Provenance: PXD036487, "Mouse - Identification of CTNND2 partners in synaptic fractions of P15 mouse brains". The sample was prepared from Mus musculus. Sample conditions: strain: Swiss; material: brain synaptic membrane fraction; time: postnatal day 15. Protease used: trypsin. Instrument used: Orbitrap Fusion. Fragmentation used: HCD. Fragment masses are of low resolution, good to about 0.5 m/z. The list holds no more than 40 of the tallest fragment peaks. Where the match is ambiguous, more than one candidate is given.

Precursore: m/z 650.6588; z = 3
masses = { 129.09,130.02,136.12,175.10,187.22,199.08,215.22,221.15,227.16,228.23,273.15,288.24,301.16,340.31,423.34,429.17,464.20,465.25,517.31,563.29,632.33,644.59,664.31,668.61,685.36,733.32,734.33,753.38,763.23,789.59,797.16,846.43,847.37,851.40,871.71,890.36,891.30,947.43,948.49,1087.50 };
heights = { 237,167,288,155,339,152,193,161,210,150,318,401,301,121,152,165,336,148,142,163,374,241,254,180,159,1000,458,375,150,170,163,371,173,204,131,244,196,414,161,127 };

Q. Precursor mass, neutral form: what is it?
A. 1948.955 Da. Working: subtract the proton mass 1.00728 from the m/z, then multiply by 3.

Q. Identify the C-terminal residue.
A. R = arginine.

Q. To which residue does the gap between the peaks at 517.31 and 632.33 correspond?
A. Spacing 115.02 -> aspartate (D), residue mass 115.03.

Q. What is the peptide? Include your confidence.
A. NWYVTPEITITDNDLR
Probability correct: 99%

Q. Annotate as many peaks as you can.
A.
ion	m/z
y6+	733.32
y6+ M+1	734.33
y8+	947.43
y2+	288.24
y5+	632.33
y7+	846.43
b3+	464.20
a2+	273.15
b2+	301.16
immonium Y	136.12
b5+	664.31
b7+	890.36
y7+ M+1	847.37
b4+	563.29
y8+ M+1	948.49
y12-H2O++	685.36
y1+	175.10
y4+	517.31
b9-NH3+	1087.50

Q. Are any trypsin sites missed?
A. No.